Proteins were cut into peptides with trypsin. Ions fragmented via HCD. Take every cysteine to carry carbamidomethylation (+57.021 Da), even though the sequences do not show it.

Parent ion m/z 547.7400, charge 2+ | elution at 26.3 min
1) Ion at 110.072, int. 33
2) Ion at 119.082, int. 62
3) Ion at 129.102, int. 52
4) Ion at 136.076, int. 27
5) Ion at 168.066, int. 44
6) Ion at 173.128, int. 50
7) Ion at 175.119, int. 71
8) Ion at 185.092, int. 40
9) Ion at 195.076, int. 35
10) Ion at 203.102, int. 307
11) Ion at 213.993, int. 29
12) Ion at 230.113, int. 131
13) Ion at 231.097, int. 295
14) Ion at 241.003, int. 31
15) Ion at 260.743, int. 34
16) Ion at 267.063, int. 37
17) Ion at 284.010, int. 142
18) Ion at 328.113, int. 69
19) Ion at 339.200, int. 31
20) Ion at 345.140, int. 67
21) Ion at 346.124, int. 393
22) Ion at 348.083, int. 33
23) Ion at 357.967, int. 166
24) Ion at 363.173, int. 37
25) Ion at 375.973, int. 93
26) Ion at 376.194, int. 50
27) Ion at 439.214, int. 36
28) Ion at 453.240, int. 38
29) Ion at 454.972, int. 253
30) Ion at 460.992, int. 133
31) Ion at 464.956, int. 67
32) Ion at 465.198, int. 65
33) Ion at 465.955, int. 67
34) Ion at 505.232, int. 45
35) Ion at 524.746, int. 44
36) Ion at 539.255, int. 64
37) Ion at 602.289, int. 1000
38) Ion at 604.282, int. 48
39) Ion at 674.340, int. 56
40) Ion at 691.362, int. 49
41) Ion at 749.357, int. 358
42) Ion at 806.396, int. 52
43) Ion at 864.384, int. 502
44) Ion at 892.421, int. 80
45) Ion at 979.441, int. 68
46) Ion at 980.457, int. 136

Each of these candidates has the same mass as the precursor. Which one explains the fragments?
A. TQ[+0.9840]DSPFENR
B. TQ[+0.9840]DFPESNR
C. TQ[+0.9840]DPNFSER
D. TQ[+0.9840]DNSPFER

Choose B, TQ[+0.9840]DFPESNR. Number of matched b and y ions: 5 for A, 8 for B, 5 for C and 5 for D.

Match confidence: 99%
What each peak is:
- y5+, 602.289
- y7+, 864.384
- b3+, 346.124
- y6+, 749.357
- a2+, 203.102
- b2+, 231.097
- y1+, 175.119
- b3-H2O+, 328.113
- y3+, 376.194
- y4+, 505.232